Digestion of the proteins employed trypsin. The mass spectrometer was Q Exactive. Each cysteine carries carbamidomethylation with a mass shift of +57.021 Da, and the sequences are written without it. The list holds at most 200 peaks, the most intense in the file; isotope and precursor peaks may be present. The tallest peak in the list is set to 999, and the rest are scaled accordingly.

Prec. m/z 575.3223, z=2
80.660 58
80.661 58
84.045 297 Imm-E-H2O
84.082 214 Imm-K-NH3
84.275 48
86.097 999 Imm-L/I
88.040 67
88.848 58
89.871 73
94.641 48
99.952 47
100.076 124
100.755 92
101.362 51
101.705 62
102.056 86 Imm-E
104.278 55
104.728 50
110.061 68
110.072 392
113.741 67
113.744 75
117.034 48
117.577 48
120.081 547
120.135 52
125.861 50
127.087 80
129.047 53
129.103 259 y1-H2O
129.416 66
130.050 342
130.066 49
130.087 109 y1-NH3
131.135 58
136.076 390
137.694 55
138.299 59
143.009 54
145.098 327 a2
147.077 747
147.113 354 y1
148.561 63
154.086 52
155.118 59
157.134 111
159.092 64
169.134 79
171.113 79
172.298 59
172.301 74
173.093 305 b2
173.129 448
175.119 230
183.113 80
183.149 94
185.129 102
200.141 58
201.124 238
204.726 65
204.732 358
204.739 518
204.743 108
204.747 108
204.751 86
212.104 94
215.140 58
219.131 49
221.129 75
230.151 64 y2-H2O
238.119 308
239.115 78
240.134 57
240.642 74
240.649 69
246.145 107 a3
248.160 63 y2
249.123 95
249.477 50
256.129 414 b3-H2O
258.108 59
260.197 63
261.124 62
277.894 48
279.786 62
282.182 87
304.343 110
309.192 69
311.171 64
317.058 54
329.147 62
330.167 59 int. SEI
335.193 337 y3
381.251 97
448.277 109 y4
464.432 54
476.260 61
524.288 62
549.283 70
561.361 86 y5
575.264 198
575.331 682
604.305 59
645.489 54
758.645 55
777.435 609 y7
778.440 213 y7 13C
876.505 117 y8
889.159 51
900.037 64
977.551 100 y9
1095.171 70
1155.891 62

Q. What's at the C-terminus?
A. K, that is, lysine.

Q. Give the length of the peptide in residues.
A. 11 residues long.

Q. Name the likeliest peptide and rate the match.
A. ATTVSEILSTK
Estimated confidence: 99%

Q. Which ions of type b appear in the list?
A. b2.

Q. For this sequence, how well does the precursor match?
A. Calculated m/z 575.3217 implies an error of +1.0 ppm.

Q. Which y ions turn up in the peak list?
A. y1, y2, y3, y4, y5, y7, y8 and y9.

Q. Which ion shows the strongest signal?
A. m/z 86.097: Imm-L/I, the immonium ion of leucine or isoleucine.